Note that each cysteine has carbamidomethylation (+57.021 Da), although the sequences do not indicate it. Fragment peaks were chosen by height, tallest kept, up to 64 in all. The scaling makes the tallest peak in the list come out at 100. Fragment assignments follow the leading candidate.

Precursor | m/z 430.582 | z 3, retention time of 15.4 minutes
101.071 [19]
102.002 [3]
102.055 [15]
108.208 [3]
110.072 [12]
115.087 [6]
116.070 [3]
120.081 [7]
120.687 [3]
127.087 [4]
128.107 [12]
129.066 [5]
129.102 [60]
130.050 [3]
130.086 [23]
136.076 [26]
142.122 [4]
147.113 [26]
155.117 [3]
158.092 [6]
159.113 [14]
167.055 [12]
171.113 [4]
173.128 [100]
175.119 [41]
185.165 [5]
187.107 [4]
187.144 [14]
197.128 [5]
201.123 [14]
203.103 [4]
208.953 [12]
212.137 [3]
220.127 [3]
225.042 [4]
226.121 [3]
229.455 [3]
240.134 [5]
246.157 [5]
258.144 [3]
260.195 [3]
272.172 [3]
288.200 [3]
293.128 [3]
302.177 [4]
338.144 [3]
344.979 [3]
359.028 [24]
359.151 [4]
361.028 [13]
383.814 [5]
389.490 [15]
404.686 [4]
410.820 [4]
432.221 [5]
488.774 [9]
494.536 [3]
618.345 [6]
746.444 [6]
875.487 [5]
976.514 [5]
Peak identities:
y1	147.113
y2	260.195
y5	618.345
y6	746.444
y7	875.487
y8	976.514
y8++	488.774
b2	201.123
y1-H2O	129.102
y1-NH3	130.086
a2	173.128
Imm-Q	101.071
Imm-E	102.055
Peptide: TVITEKEQTIK (very strong)
Modifications: none | Formula: C56H100N14O20 | Theoretical neutral mass: 1288.7238 Da | Intensity explained: 46% | Order not fixed by the main ion series: T1-V2, E7-T9

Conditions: In terms of species, the sample is from Phaeodactylum tricornutum. The sample: strain: Pt1 CCMP2561; material: cells; time: 7 days. The proteins underwent trypsin digestion. Fragment spectra were generated by HCD and measured on Q Exactive HF.